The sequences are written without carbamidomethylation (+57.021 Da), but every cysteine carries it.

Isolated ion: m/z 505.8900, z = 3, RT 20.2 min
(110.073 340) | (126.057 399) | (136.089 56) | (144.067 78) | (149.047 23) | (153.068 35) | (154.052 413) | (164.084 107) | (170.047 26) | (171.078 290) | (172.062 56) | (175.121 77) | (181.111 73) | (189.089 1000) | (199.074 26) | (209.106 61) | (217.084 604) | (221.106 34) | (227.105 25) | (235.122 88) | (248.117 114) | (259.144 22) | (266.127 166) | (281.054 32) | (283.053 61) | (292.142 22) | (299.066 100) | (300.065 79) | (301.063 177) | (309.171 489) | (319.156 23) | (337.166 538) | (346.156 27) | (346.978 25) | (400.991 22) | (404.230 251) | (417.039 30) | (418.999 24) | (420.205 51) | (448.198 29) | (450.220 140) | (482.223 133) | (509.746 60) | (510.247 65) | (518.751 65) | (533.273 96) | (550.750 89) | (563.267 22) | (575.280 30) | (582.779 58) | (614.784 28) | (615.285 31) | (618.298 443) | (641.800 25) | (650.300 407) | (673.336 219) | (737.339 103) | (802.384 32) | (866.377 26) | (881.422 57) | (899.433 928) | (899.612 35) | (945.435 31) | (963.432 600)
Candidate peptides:
1. SEAGAHPEGM(ox)EGATR	very strong, 99%
PTMs: oxidation on M10 | Elemental formula: C59H94N20O25S | Explained intensity: 61% | Bonds covered: 9 of 14 | Protein match: S-geranylgeranyl-glutathione receptor P2RY8 (P2RY8, Q86VZ1) | Position in protein: 335-349 | Organism: Homo sapiens | Observed mass: 1514.648 Da | Order not fixed by the main ion series: S1-E2, G4-A5, G9-M10, G12-T14
Peak assignments:
- a2, 189.089
- y9-CH4SO, 899.433
- b2, 217.084
- y9, 963.432
- internal AGAH, 337.166
- b7, 650.300
- H immonium, 110.073
- y4, 404.230
- y7-CH4SO, 673.336
- internal GAH, 266.127
- y9-CH4SO(2+), 450.220
- y9(2+), 482.223
- y7, 737.339
- y5, 533.273
- y10(2+), 550.750
- y1, 175.121
- y10-CH4SO(2+), 518.751
- y12-CH4SO(2+), 582.779
- y8-CH4SO, 802.384
- y12(2+) iso1, 615.285
- y12(2+), 614.784
- b2-H2O, 199.074
- y8, 866.377
- y2-NH3, 259.144

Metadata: The sample is from Homo sapiens. Enzyme: trypsin. Fragmentation was carried out by HCD.